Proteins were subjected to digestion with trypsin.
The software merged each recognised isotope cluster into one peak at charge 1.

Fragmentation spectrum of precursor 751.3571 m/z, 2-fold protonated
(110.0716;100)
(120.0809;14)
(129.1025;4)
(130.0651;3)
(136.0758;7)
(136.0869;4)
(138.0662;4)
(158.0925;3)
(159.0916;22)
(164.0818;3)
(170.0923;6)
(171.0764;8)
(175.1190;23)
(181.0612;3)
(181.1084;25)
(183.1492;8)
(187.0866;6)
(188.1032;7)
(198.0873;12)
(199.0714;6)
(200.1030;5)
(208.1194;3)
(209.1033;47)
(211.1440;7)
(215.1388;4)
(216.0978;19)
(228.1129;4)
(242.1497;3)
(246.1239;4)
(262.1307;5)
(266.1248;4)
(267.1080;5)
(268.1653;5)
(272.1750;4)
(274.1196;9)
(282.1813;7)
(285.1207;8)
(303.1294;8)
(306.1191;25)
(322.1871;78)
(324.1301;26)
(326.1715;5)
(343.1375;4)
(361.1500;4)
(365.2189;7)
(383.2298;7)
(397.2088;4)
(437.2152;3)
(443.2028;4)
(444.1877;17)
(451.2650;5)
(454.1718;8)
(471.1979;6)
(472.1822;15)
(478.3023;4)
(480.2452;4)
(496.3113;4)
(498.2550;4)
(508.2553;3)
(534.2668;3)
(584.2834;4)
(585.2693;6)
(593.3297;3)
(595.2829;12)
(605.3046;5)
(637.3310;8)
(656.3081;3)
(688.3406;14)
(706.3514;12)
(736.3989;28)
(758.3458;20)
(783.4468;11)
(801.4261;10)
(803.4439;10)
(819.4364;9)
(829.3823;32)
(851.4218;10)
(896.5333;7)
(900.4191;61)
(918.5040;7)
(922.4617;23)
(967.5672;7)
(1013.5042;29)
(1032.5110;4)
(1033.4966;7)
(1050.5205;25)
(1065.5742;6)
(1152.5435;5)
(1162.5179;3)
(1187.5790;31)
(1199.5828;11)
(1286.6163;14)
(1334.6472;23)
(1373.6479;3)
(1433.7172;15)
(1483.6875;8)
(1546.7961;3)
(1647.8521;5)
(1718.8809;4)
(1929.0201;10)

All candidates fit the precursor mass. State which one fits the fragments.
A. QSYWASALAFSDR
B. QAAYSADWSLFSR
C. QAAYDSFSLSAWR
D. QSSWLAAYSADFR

D

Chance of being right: 0.99
Identified fragments: 120.0809 [Imm-F] | 136.0758 [Imm-Y] | 158.0925 [y1-NH3] | 159.0916 [Imm-W] | 175.1190 [y1] | 188.1032 [a2] | 198.0873 [b2-H2O] | 199.0714 [b2-NH3] | 216.0978 [b2] | 285.1207 [b3-H2O] | 303.1294 [b3] | 322.1871 [y2] | 343.1375 [internal SSW-H2O] | 361.1500 [internal SSW] | 437.2152 [y3] | 471.1979 [b4-H2O] | 472.1822 [b4-NH3] | 498.2550 [y9-H2O++] | 508.2553 [y4] | 584.2834 [b5-H2O] | 585.2693 [b5-NH3] | 595.2829 [y5] | 656.3081 [b6-NH3] | 758.3458 [y6] | 829.3823 [y7] | 900.4191 [y8] | 1013.5042 [y9] | 1162.5179 [b11-H2O] | 1199.5828 [y10] | 1286.6163 [y11] | 1373.6479 [y12]